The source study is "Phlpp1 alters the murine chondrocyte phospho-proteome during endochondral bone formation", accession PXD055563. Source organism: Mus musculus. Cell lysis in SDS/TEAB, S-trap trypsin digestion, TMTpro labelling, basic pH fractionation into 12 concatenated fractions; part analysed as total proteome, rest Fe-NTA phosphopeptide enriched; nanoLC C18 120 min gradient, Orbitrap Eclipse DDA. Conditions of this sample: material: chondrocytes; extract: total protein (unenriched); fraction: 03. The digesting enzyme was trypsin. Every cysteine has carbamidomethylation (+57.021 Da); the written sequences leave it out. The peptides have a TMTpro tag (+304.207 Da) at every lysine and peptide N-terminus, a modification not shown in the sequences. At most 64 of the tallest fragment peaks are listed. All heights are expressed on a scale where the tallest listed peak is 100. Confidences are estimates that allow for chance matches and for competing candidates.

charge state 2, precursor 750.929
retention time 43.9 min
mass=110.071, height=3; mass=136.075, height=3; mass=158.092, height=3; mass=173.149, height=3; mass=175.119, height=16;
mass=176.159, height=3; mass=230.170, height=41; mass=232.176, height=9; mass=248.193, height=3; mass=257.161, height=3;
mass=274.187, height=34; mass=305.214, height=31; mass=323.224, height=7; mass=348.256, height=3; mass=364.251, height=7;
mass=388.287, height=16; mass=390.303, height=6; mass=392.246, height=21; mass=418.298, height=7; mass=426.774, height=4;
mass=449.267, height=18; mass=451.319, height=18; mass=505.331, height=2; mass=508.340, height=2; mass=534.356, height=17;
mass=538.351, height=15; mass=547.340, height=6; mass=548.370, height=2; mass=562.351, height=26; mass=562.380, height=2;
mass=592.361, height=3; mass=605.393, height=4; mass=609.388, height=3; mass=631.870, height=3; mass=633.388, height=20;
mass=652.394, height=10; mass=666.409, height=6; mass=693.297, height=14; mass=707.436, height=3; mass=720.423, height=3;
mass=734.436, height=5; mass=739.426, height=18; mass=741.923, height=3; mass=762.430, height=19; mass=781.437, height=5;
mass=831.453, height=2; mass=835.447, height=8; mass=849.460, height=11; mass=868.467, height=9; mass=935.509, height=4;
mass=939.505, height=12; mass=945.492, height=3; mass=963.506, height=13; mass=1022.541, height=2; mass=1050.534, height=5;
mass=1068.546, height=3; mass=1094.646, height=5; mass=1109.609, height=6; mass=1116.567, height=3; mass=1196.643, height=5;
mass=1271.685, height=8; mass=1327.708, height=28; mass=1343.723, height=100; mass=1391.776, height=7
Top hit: SGLAESNSK 99%
Modified residues: only the fixed ones; Monoisotopic mass: 1499.8441 Da; Bond coverage: 8 of 8; Observed mass: 1499.843 Da; Residues whose order the peaks leave open: none
Fragment annotation:
m/z 305.214: whole tag
m/z 364.251: a1
m/z 392.246: b1
m/z 449.267: b2
m/z 451.319: y1
m/z 534.356: a3
m/z 538.351: y2
m/z 562.351: b3
m/z 605.393: a4
m/z 633.388: b4
m/z 652.394: y3
m/z 734.436: a5
m/z 739.426: y4
m/z 741.923: p-H2O^2+
m/z 762.430: b5
m/z 831.453: b6-H2O
m/z 849.460: b6
m/z 868.467: y5
m/z 935.509: a7
m/z 939.505: y6
m/z 945.492: b7-H2O
m/z 963.506: b7
m/z 1022.541: a8
m/z 1050.534: b8
m/z 1109.609: y8